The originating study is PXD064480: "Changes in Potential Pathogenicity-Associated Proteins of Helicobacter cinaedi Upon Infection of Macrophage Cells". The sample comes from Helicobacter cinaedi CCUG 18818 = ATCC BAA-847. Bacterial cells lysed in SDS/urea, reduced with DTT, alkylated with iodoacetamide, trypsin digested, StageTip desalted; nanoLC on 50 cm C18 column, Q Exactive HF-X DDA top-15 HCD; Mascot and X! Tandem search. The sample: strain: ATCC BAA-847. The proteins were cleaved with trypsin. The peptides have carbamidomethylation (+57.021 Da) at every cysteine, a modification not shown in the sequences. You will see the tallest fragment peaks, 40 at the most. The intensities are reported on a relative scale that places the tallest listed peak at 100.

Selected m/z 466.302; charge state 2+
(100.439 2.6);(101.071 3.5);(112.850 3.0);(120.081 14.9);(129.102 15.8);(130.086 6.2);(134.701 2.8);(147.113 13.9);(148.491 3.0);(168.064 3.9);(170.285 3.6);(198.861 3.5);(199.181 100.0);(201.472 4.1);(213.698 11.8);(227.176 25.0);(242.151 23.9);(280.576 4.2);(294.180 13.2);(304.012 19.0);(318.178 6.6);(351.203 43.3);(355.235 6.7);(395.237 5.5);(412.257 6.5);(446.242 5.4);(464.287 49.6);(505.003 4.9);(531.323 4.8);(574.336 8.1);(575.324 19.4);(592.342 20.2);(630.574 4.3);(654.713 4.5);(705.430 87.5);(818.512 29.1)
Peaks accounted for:
y1 147.11
y2 294.18
y3 351.20
y4 464.29
y5 592.34
y6 705.43
y7 818.51
b2 227.18
y1-H2O 129.10
y1-NH3 130.09
y5-NH3 575.32
a2 199.18
int LQ 242.15
int LLQ 355.24
int LQIG 412.26
int QIGF 446.24
Imm-Q 101.07
Imm-F 120.08
Match: LLLQIGFK
Match confidence: 99%
Alternative assignments: none
Modified residues: none
Theoretical neutral mass: 930.5902 Da
Backbone bonds with an ion: 7 of 7
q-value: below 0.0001
Protein: 2-isopropylmalate synthase (leuA, A0AAI8MPV0)
Residues: 65-72
Taxon: Helicobacter cinaedi
Stretches of unproven order: none